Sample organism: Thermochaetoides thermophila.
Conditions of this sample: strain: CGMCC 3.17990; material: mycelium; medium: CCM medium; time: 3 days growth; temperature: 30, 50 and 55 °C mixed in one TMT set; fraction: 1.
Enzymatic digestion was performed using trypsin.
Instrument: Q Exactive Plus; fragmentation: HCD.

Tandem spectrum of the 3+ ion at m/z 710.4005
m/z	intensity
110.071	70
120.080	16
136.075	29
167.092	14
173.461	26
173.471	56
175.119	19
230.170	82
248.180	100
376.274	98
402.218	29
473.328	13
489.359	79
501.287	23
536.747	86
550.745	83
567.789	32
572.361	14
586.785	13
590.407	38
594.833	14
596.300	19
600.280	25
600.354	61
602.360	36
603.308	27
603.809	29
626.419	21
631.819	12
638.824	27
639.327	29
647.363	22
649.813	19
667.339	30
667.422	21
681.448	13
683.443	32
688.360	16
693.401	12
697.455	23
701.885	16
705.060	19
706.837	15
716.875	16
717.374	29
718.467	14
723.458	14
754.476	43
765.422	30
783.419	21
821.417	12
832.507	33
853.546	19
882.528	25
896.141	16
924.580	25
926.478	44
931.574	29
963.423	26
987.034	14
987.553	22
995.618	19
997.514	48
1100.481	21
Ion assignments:
y1 376.274
y2 489.359
y3 683.443
y4 754.476
y5 853.546
y6 924.580
y7 995.618
y9 2+ 602.360
y12 2+ 765.422
b2 402.218
b3 501.287
b4 600.354
b7 926.478
b8 997.514
b9 2+ 567.789
b10 2+ 603.308
b11 2+ 638.824
b12 2+ 688.360
a4 572.361
immonium H 110.071
intact tag 230.170
b10 2+ iso1 603.809
b11 2+ iso1 639.327
Suggested sequence: [+229.1629]-GDVVPNDAHAAVAH[+57.0215]LK[+229.1629] [favoured]
Precursor neutral mass: 2128.180 Da